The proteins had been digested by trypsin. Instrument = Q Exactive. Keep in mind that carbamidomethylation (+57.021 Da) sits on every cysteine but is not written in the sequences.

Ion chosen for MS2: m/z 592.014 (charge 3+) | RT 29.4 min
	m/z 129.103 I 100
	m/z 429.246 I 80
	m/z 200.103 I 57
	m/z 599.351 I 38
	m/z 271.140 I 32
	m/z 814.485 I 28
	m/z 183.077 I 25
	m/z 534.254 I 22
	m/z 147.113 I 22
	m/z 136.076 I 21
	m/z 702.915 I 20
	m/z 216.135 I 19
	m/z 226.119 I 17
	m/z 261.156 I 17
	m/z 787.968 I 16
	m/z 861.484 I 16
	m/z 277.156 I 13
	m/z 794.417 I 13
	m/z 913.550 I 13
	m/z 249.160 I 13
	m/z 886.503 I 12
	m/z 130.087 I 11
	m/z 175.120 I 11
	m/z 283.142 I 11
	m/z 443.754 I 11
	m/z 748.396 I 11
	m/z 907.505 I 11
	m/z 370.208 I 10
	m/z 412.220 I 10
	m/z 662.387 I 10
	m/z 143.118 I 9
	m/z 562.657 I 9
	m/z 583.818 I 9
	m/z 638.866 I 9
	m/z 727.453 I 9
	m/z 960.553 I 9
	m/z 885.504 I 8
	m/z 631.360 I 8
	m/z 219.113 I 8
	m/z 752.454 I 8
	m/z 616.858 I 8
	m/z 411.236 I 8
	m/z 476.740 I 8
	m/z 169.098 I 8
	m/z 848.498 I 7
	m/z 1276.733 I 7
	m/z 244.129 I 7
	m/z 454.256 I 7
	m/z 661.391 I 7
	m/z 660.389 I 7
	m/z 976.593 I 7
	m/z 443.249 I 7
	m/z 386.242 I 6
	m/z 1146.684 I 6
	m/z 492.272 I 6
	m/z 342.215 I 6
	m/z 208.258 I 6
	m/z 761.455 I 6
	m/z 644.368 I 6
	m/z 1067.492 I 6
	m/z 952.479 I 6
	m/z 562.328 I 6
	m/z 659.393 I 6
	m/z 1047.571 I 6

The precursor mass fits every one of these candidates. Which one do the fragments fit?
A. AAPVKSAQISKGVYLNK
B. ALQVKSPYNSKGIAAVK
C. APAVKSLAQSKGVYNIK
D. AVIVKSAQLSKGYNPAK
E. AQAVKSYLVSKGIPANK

E; AQAVKSYLVSKGIPANK.

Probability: 99%
Ions assigned:
147.113	y1
261.156	y2
429.246	y4
599.351	y6
727.453	y7
814.485	y8
913.550	y9
1276.733	y12
638.866	y12++
702.915	y13++
752.454	y14++
787.968	y15++
200.103	b2
271.140	b3
370.208	b4
748.396	b7
861.484	b8
960.553	b9
616.858	b12++
129.103	y1-H2O
130.087	y1-NH3
244.129	y2-NH3
411.236	y4-H2O
412.220	y4-NH3
183.077	b2-NH3
342.215	a4
169.098	internal PA
216.135	internal KS
249.160	internal YL-CO
277.156	internal YL
283.142	internal PAN
386.242	internal AVKS
136.076	imm Y